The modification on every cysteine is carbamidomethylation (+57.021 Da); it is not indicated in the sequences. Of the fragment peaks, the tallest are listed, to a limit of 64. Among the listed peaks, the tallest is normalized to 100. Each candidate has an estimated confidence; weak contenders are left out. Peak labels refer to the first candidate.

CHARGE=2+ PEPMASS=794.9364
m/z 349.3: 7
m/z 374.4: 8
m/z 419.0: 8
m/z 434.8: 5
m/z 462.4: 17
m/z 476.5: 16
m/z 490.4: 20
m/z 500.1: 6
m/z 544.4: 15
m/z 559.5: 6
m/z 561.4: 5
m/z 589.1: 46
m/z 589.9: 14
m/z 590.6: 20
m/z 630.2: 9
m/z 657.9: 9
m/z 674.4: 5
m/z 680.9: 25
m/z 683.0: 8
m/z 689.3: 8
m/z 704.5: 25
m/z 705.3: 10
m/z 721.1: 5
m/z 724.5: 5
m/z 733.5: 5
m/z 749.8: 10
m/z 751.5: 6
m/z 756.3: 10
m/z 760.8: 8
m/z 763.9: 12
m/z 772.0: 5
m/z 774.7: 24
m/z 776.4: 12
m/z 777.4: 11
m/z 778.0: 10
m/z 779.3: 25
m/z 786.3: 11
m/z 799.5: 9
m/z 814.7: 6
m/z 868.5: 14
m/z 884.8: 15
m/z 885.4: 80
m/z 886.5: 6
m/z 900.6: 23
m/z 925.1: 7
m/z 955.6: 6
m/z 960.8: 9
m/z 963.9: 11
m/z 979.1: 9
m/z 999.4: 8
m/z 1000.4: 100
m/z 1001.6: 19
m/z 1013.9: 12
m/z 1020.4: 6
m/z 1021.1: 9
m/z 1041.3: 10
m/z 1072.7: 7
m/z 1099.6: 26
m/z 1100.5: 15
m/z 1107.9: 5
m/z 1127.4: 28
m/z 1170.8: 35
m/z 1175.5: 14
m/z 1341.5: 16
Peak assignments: 462.4 -> y4, 590.6 -> y5, 689.3 -> y6, 885.4 -> y8, 1000.4 -> y9, 1099.6 -> y10, 1170.8 -> y11, 490.4 -> b5, 589.1 -> b6, 704.5 -> b7, 900.6 -> b9, 868.5 -> y8-NH3, 561.4 -> a6, 886.5 -> y8 isotope, 1001.6 -> y9 isotope, 1100.5 -> y10 isotope
Peptide: AAYLAVDPVVQDVTK (99%)
Elemental formula: C72H117N17O23; Theoretical neutral mass: 1587.8508 Da; Share of listed intensity explained: 48%; Backbone bonds with an ion: 7 of 14; Protein: Extracellular metalloproteinase (M408DRAFT_93800, A0A0C3BBV4); Location: 227-241; Taxon: Serendipita vermifera; Cleavage: one end was not made by the enzyme; Residues whose order the peaks leave open: A1-L4, P8-V9, D12-K15

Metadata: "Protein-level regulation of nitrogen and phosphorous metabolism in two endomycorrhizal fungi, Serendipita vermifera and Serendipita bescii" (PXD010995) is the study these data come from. Species: Serendipita vermifera MAFF 305830. The sample: method: 2D LC-MS/MS, LTQ Orbitrap. Proteolysis was carried out with trypsin. Low-resolution MS/MS; allow 0.5 m/z on fragment masses.